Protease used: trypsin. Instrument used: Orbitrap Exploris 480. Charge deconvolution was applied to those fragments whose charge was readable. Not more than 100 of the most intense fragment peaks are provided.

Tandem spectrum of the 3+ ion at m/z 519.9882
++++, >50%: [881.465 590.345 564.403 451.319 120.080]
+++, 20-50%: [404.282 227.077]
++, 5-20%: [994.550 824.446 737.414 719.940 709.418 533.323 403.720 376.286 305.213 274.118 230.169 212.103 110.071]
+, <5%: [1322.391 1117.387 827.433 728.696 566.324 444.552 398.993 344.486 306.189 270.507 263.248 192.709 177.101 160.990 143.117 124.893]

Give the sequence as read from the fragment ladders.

The precursor has m/z 519.9882 and charge 3+, which gives a neutral mass of 1556.943 Da.

b series, read from the N-terminus, beginning at a proton (1.007):
b1 404.282: +403.275 = V with the terminal +304.21
b2 533.323: +129.041 = E
b3 590.345: +57.022 = G
b4 737.414: +147.069 = F
b5 824.446: +87.032 = S
b6 881.465: +57.019 = G
b7 994.550: +113.085 = L/I
From the last b ion to the whole peptide (MH+, less water): 545.39 = possibly K(+304.21) + L/I

Partial sequence: [TMTpro]-VEGFSGL[545.39]. Mass does not tell L from I, so L stands for either.

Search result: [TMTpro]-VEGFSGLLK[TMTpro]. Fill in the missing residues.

545.39 = LK[TMTpro] (calculated 545.386)
Total: 1556.942 Da calculated, 1556.943 Da from the precursor.

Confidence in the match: near certain
Peak identities: 451.32 = y1+, 564.40 = y2+, 404.28 = b1+, 533.32 = b2+, 590.35 = b3+, 737.41 = b4+, 824.45 = b5+, 881.47 = b6+, 994.55 = b7+, 376.29 = a1+, 709.42 = a4+, 120.08 = immonium F, 305.21 = intact tag